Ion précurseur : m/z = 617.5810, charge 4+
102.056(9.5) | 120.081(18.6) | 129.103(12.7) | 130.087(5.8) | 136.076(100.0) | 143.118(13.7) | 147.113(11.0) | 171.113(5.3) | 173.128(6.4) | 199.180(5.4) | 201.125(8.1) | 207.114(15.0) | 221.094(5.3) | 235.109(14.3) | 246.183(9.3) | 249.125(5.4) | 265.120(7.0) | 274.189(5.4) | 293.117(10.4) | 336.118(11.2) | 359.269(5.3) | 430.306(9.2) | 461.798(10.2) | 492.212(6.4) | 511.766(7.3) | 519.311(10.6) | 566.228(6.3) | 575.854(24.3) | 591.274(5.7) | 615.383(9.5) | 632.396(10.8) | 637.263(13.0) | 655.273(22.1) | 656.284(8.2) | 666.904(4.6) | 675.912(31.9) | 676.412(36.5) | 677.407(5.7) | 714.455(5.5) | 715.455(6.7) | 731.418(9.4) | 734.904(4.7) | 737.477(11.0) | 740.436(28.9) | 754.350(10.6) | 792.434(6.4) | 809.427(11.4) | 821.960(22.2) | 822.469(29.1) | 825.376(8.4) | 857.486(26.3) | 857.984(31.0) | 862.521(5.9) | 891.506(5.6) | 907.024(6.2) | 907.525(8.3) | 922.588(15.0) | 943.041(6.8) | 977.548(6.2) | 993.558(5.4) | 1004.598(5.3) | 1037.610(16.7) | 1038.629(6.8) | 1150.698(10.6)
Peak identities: y1+ +K = 147.11, y2+ +V = 246.18, y3+ +L = 359.27, y4+ +A = 430.31, y7+ +GHL = 737.48, y9+ +GK = 922.59, y9++ = 461.80, y10+ +D = 1037.61, y10++ = 519.31, y11+ +L = 1150.70, y11++ = 575.85, y12++ +L = 632.40, y13++ +S = 675.91, y14++ +E = 740.44, y15++ +Y = 821.96, y16++ +A = 857.49, y17++ +V = 907.02, b2+ +YG = 221.09, b3+ +D = 336.12, b6+ +FTA = 655.27, b7+ +V = 754.35, b8+ +A = 825.38, y1-H2O+ = 129.10, y1-NH3+ = 130.09, y13-H2O++ = 666.90, y14-H2O++ = 731.42, b5-H2O+ = 566.23, b6-H2O+ = 637.26, internal AV-CO = 143.12, internal AV = 171.11, internal SL-CO = 173.13, internal SL = 201.13, internal AY-CO = 207.11, internal AY = 235.11, internal FT = 249.13, internal YE-CO = 265.12, internal YE = 293.12, immonium E = 102.06, immonium F = 120.08, immonium Y = 136.08, y13++ isotope = 676.41, y16++ isotope = 857.98, y17++ isotope = 907.53
Sequences that fit:
* YGDFTAVAYESLLDGKGHLALVK: 0.99
PTMs: none
Monoisotopic mass: 2466.2795 Da
Error: +6.2 ppm
Bond coverage: 16 of 22
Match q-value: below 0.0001
Measured neutral mass: 2466.295 Da
Stretches of unproven order: Y1-G2, F4-A6, G15-K16, G17-L19

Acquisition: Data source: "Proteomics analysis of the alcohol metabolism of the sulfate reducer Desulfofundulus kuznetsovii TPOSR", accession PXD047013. Sample source (organism): Desulfofundulus sp. TPOSR. Sample conditions: strain: TPOSR (DSM 110707); genome: GCF_011393055.1; material: cells; treatment: lactate (20 mM) as electron donor; time: mid-exponential phase. Digest: trypsin. The fragmentation method was HCD, and the measurements were made on Orbitrap Exploris 480.